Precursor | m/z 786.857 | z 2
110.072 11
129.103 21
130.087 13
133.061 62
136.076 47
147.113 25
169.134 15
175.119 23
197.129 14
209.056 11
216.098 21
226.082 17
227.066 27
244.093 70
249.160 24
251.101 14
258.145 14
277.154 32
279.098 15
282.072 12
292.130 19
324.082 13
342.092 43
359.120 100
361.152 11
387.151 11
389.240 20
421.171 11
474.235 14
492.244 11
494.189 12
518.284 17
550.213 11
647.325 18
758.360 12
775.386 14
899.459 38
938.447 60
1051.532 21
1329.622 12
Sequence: DQDYIYQEELEK (confident)
Measured neutral mass: 1571.699 Da
Stretches of unproven order: D1-Q2, L10-E11
Fragment ions:
129.10: y1-H2O
130.09: y1-NH3
136.08: Imm-Y
147.11: y1
216.10: a2
226.08: b2-H2O
227.07: b2-NH3
244.09: b2
249.16: YI-CO internal
251.10: DY-CO internal
258.15: y2-H2O
277.15: YI internal
279.10: DY internal
292.13: YQ internal
342.09: b3-NH3
359.12: b3
387.15: QEE internal
389.24: y3
421.17: YQE internal
518.28: y4
550.21: YQEE internal
647.33: y5
758.36: y6-NH3
775.39: y6
938.45: y7
1051.53: y8
1329.62: y10

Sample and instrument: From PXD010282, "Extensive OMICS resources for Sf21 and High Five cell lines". Organisms in this study: Spodoptera frugiperda and Trichoplusia ni. Experimental condition: strain: Sf21; material: cells; extract: tryptic peptides, high pH reversed-phase prefractionated; method: MaxQuant Andromeda peak list, HCD FTMS. Proteins were proteolysed with trypsin. The software merged each recognised isotope cluster into one peak at charge 1.